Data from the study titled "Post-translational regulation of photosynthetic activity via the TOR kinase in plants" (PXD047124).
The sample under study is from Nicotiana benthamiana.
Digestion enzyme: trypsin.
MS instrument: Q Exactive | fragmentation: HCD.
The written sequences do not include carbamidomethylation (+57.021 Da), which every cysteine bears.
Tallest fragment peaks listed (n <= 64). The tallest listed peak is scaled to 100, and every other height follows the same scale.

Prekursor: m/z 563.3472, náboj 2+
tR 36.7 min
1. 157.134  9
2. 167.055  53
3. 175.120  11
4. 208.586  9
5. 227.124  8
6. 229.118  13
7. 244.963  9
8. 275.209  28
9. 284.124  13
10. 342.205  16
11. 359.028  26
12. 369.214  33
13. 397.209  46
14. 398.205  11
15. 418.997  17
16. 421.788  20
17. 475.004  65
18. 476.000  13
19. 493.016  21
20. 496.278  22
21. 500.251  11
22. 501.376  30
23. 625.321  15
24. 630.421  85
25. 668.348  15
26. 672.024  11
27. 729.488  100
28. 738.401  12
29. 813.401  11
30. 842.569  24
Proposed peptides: {"EGPLLDLIKK": "98%"}
Formula: C52H92N12O15
Mass error: -0.6 ppm
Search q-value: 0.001
Observed mass: 1124.680 Da
Peptide ends: one end was not made by the enzyme
Residues whose order the peaks leave open: E1-P3, L5-D6
Peaks accounted for:
- 729.488: y6
- 397.209: b4
- 369.214: a4
- 501.376: y4
- 275.209: y2
- 842.569: y7
- 421.788: y7(2+)
- 342.205: LLD internal
- 625.321: b6
- 284.124: b3
- 738.401: b7